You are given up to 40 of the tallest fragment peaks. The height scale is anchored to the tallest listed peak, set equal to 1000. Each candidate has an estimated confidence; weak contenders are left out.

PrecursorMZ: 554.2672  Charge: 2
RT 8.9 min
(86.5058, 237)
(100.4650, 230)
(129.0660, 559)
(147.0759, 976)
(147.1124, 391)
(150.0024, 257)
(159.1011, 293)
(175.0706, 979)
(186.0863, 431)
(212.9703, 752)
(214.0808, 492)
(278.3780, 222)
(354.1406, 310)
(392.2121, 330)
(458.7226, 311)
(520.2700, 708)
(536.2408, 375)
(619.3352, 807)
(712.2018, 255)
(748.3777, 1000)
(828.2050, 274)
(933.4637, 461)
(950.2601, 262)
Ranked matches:
* SSGQEVQSSAK, 99%
Modified residues: none
Elemental formula: C43H74N14O20
Error: -0.5 ppm
Share of listed intensity explained: 63%
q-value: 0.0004
From protein: Keratin, type I cytoskeletal 9 (KRT9, P35527)
Location: 358-368
Observed mass: 1106.520 Da
Peak labels: y7 at 748.3777, b2 at 175.0706, a2 at 147.0759, y6 at 619.3352, y5 at 520.2700, b3-H2O at 214.0808, y9 at 933.4637, internal GQ at 186.0863, y1 at 147.1124, y4 at 392.2121, y9-NH3++ at 458.7226

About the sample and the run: Material from Bos taurus was analysed. Recorded for this sample: strain: German Holstein; material: kidney cortex and medulla; medium: total mixed ration, 15% crude protein. Digestion was done with trypsin. Analysis was carried out on Q Exactive HF.